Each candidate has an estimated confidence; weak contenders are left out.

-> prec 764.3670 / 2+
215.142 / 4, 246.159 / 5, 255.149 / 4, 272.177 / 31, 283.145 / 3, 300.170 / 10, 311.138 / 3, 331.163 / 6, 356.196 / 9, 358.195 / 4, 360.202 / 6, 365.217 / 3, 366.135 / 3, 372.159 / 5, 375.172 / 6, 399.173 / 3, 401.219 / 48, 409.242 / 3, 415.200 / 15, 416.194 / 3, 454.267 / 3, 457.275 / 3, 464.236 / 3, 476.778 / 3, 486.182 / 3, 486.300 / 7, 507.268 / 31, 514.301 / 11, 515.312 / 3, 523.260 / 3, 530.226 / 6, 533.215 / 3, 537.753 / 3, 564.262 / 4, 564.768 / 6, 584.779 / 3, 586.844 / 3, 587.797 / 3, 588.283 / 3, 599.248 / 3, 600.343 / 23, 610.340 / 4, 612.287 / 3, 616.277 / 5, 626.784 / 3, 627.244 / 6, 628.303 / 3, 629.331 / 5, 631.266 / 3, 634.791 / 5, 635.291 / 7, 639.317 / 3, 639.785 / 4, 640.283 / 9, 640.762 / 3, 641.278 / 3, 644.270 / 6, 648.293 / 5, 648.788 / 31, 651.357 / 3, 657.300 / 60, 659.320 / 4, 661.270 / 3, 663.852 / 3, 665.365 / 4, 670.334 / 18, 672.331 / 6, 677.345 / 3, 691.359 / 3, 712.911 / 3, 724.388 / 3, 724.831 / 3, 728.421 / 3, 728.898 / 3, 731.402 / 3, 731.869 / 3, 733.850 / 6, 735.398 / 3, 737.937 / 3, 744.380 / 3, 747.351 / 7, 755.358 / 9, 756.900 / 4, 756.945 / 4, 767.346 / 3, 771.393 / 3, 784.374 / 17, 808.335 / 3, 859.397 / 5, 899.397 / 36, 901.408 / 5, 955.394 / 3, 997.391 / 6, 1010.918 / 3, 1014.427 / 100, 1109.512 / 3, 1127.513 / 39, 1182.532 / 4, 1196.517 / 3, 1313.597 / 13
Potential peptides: {"TIWIDDNYFNAR": "high"}
Modifications: none
Molecular formula: C70H98N18O21
Precursor mass error: +2.7 ppm
Intensity explained: 64%
Backbone bonds with an ion: 9 of 11
Observed mass: 1526.719 Da
Peak labels: 246.159 -> y2, 360.202 -> y3, 507.268 -> y4, 670.334 -> y5, 784.374 -> y6, 899.397 -> y7, 1014.427 -> y8, 1127.513 -> y9, 564.262 -> y9++, 1313.597 -> y10, 657.300 -> y10++, 215.142 -> b2, 401.219 -> b3, 514.301 -> b4, 629.331 -> b5, 767.346 -> y6-NH3, 997.391 -> y8-NH3, 1109.512 -> y9-H2O, 648.293 -> y10-H2O++, 648.788 -> y10-NH3++, 755.358 -> precursor-H2O++, 272.177 -> int(IW-CO), 283.145 -> int(YF-CO), 300.170 -> int(IW), 311.138 -> int(YF), 415.200 -> int(WID), 530.226 -> int(WIDD)

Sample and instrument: The sample was sourced from Phocaeicola dorei CL02T00C15. Sample conditions: strain: CL02T00C15; medium: SAB+ broth. Digestion enzyme: trypsin. Data acquired on timsTOF Pro.